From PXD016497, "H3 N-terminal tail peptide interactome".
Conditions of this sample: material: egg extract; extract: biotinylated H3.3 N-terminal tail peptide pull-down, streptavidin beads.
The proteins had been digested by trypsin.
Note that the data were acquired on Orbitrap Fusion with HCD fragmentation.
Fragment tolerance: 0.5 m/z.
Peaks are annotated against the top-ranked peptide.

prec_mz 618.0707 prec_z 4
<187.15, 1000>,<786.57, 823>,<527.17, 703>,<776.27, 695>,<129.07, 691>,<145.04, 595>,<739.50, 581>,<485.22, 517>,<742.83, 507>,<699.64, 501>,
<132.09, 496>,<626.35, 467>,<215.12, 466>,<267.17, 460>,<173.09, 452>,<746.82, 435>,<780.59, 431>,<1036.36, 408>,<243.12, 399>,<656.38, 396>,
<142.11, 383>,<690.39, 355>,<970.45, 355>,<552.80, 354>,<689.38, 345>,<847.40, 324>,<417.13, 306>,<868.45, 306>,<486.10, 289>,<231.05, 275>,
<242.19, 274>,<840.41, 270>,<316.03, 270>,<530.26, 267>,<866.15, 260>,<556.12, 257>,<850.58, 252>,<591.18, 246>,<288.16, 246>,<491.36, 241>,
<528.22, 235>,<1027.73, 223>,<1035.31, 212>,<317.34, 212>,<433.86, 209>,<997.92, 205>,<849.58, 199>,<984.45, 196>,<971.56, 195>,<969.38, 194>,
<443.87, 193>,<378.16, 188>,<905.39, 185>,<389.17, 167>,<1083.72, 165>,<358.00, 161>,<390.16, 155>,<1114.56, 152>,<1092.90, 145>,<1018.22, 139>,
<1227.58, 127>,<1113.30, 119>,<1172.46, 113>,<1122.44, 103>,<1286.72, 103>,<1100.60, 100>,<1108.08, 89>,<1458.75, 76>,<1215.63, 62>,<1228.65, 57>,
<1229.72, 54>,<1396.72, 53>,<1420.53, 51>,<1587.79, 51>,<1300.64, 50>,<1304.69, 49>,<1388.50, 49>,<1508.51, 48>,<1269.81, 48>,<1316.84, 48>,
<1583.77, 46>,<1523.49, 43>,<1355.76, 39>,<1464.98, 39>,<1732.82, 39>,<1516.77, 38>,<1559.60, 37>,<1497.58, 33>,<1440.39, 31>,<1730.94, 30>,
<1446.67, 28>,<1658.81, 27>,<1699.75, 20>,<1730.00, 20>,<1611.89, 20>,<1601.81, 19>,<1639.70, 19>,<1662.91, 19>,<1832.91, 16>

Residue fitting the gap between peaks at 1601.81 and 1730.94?
Difference 129.13, in line with glutamate (E) (residue mass 129.04).

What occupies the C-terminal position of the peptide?
L/I (leucine or isoleucine).

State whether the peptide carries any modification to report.
No, none to report.

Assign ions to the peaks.
y_1 132.09
y_4 527.17
y_5 626.35
y_6 739.50
y_7 868.45
y_8 969.38
y_8 2+ 485.22
y_10 1227.58
y_16 2+ 970.45
y_17 2+ 1035.31
y_17 3+ 690.39
y_18 2+ 1092.90
b_2 215.12
b_5 530.26
b_14 1601.81
b_15 1730.94
b_15 2+ 866.15
y_18-H2O 2+ 1083.72
b_14-H2O 1583.77
a_2 187.15
y_4 isotope 528.22
y_10 isotope 1228.65

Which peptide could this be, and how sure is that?
ITADELKLKTEEETELVHEEL (confidence 0.99)

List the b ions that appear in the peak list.
b2, b5, b14 and b15.

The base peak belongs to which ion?
m/z 187.15 is labelled a_2, which refers to the first 2 residues (IT), charge 1+, minus CO.